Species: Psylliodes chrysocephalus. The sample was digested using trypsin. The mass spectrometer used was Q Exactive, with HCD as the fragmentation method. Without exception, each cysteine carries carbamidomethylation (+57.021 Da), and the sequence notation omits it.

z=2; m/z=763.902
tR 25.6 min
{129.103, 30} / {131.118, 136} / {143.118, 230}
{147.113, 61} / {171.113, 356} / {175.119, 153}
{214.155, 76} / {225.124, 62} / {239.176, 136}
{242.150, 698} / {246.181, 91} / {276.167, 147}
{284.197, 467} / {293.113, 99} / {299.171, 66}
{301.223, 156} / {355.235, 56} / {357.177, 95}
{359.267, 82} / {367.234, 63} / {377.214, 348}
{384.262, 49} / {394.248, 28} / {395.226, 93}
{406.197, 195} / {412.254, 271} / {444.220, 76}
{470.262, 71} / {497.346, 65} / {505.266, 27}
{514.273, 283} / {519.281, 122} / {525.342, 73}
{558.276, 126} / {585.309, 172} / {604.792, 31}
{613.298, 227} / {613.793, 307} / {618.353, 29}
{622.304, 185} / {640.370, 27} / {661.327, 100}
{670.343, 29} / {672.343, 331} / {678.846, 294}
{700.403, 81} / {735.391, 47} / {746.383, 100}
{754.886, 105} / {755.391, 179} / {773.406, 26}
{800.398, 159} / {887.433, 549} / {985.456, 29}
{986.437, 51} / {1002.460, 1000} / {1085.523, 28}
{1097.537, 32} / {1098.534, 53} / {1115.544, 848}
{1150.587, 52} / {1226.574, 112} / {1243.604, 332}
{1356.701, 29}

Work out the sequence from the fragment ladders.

The 2+ precursor at m/z 763.902 corresponds to a neutral mass of 1525.789 Da.

y series, read from the C-terminus, starting from water plus a proton (19.018):
y1 175.119: +156.101 = R
y2 276.167: +101.048 = T
y3 377.214: +101.047 = T
y4 514.273: +137.059 = H
y5 585.309: +71.036 = A
y6 672.343: +87.034 = S
y7 800.398: +128.055 = Q
y8 887.433: +87.035 = S
y9 1002.460: +115.027 = D
y10 1115.544: +113.084 = L/I
y11 1243.604: +128.060 = Q
Gap from the last y ion to MH+: 283.19 = unidentified residues

Take a proton (1.007) as the start and read the b series from the N-terminus:
b2 171.113: +170.106 = a gap that fits A + V, or G + L/I (order open)
b3 284.197: +113.084 = L/I
b4 412.254: +128.057 = Q
b5 525.342: +113.088 = L/I
b6 640.370: +115.028 = D
b 1150.587: +510.217 = unidentified residues
MH+ minus water minus the last b ion: 358.20 = unidentified residues

That gives <gap 170.106>LQLDSQSAHTTR; these steps do not settle the rest. Each L may be isoleucine.

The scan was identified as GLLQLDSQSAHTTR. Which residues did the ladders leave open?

170.106 Da is GL, whose residues add up to 170.106.
Its calculated mass is 1525.785 Da, and the precursor gives 1525.789.

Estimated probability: 0.99
Assignments:
ion	m/z
a2	143.118
b2	171.113
y1	175.119
int. LQ-CO	214.155
int. LQ	242.150
y2	276.167
b3	284.197
int. LLQ	355.235
int. QLD	357.177
y3	377.214
a4	384.262
b4-H2O	394.248
b4-NH3	395.226
b4	412.254
y8²⁺	444.220
int. LQLD	470.262
a5	497.346
y4	514.273
b5	525.342
y10²⁺	558.276
y5	585.309
y11-H2O²⁺	613.298
y11-NH3²⁺	613.793
y11²⁺	622.304
b6	640.370
y6	672.343
y12²⁺	678.846
y13²⁺	735.391
prec-NH3²⁺	755.391
y7	800.398
y8	887.433
y9	1002.460
y10-H2O	1097.537
y10	1115.544
b11	1150.587
y11-NH3	1226.574
y11	1243.604